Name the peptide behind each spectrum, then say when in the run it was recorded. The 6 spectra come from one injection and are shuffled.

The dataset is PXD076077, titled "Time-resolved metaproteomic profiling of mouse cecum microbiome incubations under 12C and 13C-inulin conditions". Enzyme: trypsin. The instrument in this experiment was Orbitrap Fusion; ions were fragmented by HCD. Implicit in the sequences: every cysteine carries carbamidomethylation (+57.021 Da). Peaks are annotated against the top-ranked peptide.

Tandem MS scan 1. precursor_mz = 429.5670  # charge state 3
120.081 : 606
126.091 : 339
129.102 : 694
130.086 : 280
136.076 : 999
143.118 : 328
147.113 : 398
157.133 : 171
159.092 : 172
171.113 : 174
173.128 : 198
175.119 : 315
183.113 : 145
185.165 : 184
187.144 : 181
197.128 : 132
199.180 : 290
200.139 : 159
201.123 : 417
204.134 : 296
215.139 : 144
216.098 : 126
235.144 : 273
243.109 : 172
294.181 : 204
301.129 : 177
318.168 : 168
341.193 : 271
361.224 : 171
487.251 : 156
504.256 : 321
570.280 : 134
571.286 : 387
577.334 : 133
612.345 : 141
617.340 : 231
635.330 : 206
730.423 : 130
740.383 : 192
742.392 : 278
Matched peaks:
- 147.11: y1 +K
- 204.13: y2 +G
- 341.19: y3 +H
- 504.26: y4 +Y
- 617.34: y5 +L
- 730.42: y6 +L
- 243.11: b2 +NQ
- 129.10: y1-H2O
- 130.09: y1-NH3
- 136.08: imm(Y)
Match: NQVTNLLYHGK (confidence 99%)
Recorded at 29.3 min

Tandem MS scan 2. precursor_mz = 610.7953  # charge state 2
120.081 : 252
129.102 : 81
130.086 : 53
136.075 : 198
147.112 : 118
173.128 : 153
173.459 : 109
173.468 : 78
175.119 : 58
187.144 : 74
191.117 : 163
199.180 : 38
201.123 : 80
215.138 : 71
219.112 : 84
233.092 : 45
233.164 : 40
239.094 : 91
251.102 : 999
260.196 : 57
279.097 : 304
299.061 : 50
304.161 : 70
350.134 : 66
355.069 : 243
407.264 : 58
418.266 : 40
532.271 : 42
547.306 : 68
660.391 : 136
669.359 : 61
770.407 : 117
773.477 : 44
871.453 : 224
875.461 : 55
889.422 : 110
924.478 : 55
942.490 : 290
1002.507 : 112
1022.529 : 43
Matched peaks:
- 147.11: y1 +K
- 260.20: y2 +L
- 407.26: y3 +F
- 669.36: y5 +FD
- 770.41: y6 +T
- 871.45: y7 +T
- 942.49: y8 +A
- 279.10: b2 +DY
- 350.13: b3 +A
- 129.10: y1-H2O
- 130.09: y1-NH3
- 924.48: y8-H2O
- 251.10: a2
- 120.08: imm(F)
- 136.08: imm(Y)
Match: DYATTFDFLK (confidence 99%)
Recorded at 66.4 min

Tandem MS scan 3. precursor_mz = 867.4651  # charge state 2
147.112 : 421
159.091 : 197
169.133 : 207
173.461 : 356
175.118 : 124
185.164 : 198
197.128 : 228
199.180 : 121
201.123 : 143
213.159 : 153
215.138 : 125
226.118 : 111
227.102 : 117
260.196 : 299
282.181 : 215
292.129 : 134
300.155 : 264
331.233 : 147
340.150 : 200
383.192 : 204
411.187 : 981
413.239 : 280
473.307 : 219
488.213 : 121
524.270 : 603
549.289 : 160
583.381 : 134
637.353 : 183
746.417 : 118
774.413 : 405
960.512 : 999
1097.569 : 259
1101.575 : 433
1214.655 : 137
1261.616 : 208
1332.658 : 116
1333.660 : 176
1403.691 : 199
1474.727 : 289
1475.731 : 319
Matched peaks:
- 147.11: y1 +K
- 260.20: y2 +L
- 331.23: y3 +A
- 473.31: y5 +AA
- 960.51: y9
- 1097.57: y10 +H
- 549.29: y10 2+
- 340.15: b3 +(pyro)-QLD
- 411.19: b4 +A
- 524.27: b5 +L
- 637.35: b6 +L
- 774.41: b7 +H
- 1261.62: b11
- 1332.66: b12 +A
- 1403.69: b13 +A
- 1474.73: b14 +A
- 197.13: a2
- 383.19: a4
- 746.42: a7
- 226.12: internal-PQ
- 300.16: internal-LDA
- 413.24: internal-LDAL
- 488.21: internal-PQFD
- 1333.66: b12 isotope
- 1475.73: b14 isotope
Match: (pyro)-QLDALLHPQFDAAALK (confidence 99%)
Recorded at 75.3 min

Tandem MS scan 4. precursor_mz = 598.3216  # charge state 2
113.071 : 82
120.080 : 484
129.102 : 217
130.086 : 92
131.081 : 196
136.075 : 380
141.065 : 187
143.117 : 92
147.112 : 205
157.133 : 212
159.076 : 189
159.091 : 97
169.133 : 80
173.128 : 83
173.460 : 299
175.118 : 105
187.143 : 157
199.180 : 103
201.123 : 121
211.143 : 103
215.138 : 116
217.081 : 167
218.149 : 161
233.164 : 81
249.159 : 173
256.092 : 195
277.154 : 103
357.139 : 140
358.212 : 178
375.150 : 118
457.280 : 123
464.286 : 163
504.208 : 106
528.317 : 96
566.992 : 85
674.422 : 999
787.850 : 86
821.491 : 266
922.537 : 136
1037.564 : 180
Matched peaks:
- 147.11: y1 +K
- 218.15: y2 +A
- 464.29: y4 +FV
- 674.42: y6 +PI
- 821.49: y7 +F
- 922.54: y8 +T
- 1037.56: y9 +D
- 159.08: b2 +GT
- 375.15: b4 +DT
- 129.10: y1-H2O
- 130.09: y1-NH3
- 201.12: y2-NH3
- 141.07: b2-H2O
- 256.09: b3-H2O
- 357.14: b4-H2O
- 504.21: b5-H2O
- 131.08: a2
- 211.14: internal-PI
- 217.08: internal-TD
- 358.21: internal-FPI
- 457.28: internal-PIFV
- 528.32: internal-PIFVA
- 120.08: imm(F)
Match: GTDTFPIFVAK (confidence 99%)
Recorded at 52.7 min

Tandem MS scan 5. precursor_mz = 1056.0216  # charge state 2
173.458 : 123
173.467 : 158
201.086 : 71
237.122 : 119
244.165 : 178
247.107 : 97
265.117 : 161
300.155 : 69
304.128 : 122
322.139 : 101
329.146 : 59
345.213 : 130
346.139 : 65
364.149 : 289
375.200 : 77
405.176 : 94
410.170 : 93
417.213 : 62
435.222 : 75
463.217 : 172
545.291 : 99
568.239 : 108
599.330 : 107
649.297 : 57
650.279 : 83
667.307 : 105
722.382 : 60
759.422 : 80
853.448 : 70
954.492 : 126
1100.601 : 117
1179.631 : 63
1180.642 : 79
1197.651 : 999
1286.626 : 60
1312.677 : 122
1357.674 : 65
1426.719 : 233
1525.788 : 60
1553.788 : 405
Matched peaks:
- 244.17: y2 +PK
- 345.21: y3 +T
- 545.29: y5 +AE
- 759.42: y7 +TI
- 1100.60: y10 +PLM
- 1197.65: y11 +P
- 599.33: y11 2+
- 1312.68: y12 +D
- 1426.72: y13 +N
- 1525.79: y14 +V
- 265.12: b2 +YT
- 1179.63: y11-H2O
- 247.11: b2-H2O
- 410.17: b3-H2O
- 568.24: b5-H2O
- 667.31: b6-H2O
- 237.12: a2
- 201.09: internal-AE
- 304.13: internal-TYG-H2O
- 322.14: internal-TYG
- 329.15: internal-VND
- 417.21: internal-MTIA
- 1180.64: y11-H2O isotope
Match: YTYGTVNDPPLMTIAETPK (confidence 99%)
Recorded at 60.3 min

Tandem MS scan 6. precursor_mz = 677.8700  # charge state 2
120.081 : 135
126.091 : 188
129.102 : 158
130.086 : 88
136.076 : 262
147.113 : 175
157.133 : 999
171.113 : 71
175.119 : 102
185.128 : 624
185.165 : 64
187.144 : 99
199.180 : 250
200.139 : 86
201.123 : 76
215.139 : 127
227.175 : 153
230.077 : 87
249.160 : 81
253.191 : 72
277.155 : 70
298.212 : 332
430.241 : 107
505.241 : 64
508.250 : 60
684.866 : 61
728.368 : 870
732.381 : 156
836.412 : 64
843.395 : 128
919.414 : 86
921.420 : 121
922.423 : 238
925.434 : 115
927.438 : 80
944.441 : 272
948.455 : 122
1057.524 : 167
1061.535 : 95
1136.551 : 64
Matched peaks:
- 175.12: y1 +R
- 430.24: y4 +PTG
- 728.37: y7 +PSN
- 843.40: y8 +D
- 944.44: y9 +T
- 1057.52: y10 +L
- 185.13: b2 +AI
- 298.21: b3 +I
- 157.13: a2
- 187.14: internal-LT-CO
- 199.18: internal-II-CO
- 215.14: internal-LT
- 227.18: internal-II
Match: AIILTDPSNPTGR (confidence 99%)
Recorded at 34.3 min